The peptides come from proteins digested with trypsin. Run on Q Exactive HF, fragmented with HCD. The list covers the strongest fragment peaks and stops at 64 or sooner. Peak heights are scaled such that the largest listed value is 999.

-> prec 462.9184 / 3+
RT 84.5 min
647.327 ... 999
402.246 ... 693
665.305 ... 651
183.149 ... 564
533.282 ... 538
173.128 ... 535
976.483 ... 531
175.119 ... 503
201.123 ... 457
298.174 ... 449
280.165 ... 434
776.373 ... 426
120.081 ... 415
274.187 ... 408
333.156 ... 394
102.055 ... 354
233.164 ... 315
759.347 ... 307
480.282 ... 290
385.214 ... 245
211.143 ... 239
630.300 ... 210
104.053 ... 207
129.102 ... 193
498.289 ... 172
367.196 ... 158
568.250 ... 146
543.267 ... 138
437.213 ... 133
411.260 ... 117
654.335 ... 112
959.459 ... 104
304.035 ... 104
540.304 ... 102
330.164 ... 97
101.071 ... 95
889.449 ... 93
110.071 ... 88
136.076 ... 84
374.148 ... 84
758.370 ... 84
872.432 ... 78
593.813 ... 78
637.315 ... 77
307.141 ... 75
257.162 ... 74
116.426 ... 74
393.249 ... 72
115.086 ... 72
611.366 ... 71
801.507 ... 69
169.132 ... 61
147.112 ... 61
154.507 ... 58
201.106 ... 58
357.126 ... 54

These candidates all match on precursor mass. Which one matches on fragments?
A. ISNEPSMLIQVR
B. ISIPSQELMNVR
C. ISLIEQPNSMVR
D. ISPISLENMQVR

ISPISLENMQVR, choice D.

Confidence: secure
Explained peaks: y5 647.327; y3 402.246; internal-PI-CO 183.149; y4 533.282; a2 173.128; y8 976.483; y1 175.119; b2 201.123; b3 298.174; b3-H2O 280.165; y6 776.373; y2 274.187; immonium E 102.055; y6-NH3 759.347; b5-H2O 480.282; y3-NH3 385.214; internal-PI 211.143; y5-NH3 630.300; immonium M 104.053; b5 498.289; b4 411.260; y8-NH3 959.459; internal-PISLE 540.304; internal-SLE 330.164; immonium Q 101.071; y7 889.449; internal-NMQ 374.148; y6-H2O 758.370; y7-NH3 872.432; y10(2+) 593.813; y2-NH3 257.162; b4-H2O 393.249; b6 611.366